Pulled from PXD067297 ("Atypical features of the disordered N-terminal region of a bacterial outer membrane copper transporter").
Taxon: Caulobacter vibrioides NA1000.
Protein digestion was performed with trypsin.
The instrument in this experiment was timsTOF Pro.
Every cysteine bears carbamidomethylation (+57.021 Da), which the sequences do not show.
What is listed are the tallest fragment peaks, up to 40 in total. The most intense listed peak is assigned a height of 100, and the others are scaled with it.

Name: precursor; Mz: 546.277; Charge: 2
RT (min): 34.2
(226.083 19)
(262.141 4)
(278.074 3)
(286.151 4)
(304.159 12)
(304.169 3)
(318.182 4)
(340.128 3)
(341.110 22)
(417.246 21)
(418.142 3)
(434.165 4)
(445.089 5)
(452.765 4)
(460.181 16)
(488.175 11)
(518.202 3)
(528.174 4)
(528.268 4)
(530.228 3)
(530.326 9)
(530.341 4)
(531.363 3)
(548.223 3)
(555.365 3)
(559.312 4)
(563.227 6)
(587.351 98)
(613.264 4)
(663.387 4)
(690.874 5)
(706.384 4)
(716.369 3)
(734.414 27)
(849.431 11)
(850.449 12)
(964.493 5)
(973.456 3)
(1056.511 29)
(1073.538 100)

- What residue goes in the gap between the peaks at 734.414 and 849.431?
  The difference is 115.017, which corresponds to aspartate (D), residue mass 115.027.

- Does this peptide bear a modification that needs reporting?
  Nope.

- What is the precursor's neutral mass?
  1090.539 Da, which is the difference m/z − 1.00728 multiplied by 2.

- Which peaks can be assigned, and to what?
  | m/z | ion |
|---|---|
| 226.083 | b2-NH3 |
| 286.151 | y2-H2O |
| 304.159 | y2 |
| 340.128 | b3-H2O |
| 341.110 | b3-NH3 |
| 417.246 | y3 |
| 434.165 | NDFG internal |
| 488.175 | b4-NH3 |
| 530.326 | y4 |
| 587.351 | y5 |
| 734.414 | y6 |
| 849.431 | y7 |

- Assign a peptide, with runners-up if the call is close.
  QNDFGLLER
Confidence: 0.99

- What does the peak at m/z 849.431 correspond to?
  The ion observed at m/z 849.431 is y7. It represents the last 7 residues (DFGLLER), charge 1+.

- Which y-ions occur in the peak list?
  y2, y3, y4, y5, y6 and y7.

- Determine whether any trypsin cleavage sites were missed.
  Missed cleavages: none.